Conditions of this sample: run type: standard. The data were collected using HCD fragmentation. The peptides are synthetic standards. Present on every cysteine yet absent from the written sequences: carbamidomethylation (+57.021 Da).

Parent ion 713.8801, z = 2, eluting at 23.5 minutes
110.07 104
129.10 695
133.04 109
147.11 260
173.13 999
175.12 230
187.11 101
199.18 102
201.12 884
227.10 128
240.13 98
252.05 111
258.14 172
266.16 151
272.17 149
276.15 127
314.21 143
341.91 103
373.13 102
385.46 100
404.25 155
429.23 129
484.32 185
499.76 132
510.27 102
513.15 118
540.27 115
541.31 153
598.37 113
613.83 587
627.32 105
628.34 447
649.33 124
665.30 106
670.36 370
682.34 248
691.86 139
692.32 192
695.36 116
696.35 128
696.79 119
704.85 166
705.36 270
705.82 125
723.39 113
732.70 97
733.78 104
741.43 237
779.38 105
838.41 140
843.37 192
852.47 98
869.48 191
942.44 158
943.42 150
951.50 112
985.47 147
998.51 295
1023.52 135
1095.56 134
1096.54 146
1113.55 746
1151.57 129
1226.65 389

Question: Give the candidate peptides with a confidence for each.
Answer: SLIDEQLSHKEK (0.99)

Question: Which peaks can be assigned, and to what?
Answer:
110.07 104 imm. H
129.10 695 y(1)-18
133.04 109 unknown
147.11 260 y(1)
173.13 999 a(2)
175.12 230 unknown
187.11 101 unknown
199.18 102 unknown
201.12 884 b(2)
227.10 128 unknown
240.13 98 unknown
252.05 111 unknown
258.14 172 y(2)-18
266.16 151 internal-HK
272.17 149 unknown
276.15 127 y(2)
314.21 143 b(3)
341.91 103 unknown
373.13 102 internal-DEQ
385.46 100 unknown
404.25 155 y(3)
429.23 129 b(4)
484.32 185 unknown
499.76 132 y(8)(2+)
510.27 102 unknown
513.15 118 unknown
540.27 115 b(5)-18
541.31 153 y(4)
598.37 113 unknown
613.83 587 y(10)(2+)
627.32 105 unknown
628.34 447 y(5)
649.33 124 unknown
665.30 106 unknown
670.36 370 y(11)(2+)
682.34 248 unknown
691.86 139 unknown
692.32 192 unknown
695.36 116 unknown
696.35 128 unknown
696.79 119 unknown
704.85 166 unknown
705.36 270 prec-17(2+)
705.82 125 unknown
723.39 113 unknown
732.70 97 unknown
733.78 104 unknown
741.43 237 y(6)
779.38 105 unknown
838.41 140 unknown
843.37 192 unknown
852.47 98 y(7)-17
869.48 191 y(7)
942.44 158 unknown
943.42 150 unknown
951.50 112 unknown
985.47 147 unknown
998.51 295 y(8)
1023.52 135 b(9)
1095.56 134 y(9)-18
1096.54 146 y(9)-17
1113.55 746 y(9)
1151.57 129 unknown
1226.65 389 y(10)

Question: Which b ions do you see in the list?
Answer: b2, b3, b4 and b9.

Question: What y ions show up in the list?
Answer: y1, y2, y3, y4, y5, y6, y7, y8, y9, y10 and y11.